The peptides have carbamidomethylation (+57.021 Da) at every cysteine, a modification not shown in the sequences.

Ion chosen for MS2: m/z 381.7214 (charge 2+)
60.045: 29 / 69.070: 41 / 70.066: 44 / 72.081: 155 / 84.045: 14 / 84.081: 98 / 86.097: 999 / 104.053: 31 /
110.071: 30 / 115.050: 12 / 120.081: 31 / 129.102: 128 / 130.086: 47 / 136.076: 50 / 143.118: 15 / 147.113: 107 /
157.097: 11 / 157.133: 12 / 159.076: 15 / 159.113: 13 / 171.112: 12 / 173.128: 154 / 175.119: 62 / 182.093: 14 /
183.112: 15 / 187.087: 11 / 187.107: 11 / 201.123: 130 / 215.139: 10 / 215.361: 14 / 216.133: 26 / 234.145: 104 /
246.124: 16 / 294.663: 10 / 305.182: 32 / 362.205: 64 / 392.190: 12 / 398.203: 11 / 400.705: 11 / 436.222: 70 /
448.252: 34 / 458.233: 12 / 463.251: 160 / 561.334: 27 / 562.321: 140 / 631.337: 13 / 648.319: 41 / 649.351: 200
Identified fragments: 147.113: y1, 234.145: y2, 305.182: y3, 362.205: y4, 463.251: y5, 562.321: y6, 649.351: y7, 201.123: b2, 129.102: y1-H2O, 130.086: y1-NH3, 216.133: y2-H2O, 631.337: y7-H2O, 183.112: b2-H2O, 173.128: a2, 159.076: int(TG), 159.113: int(SV-CO), 187.107: int(SV), 60.045: immonium S, 72.081: immonium V, 84.081: immonium K-NH3, 86.097: immonium L/I
Proposed sequence: ISVTGASK
Conf.: confident, 99%
Modified residues: none
Theoretical neutral mass: 761.4283 Da
Matched intensity: 80%
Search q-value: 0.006
Order not shown by the fragments: none

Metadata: The protease here was trypsin. Instrument = Q Exactive HF.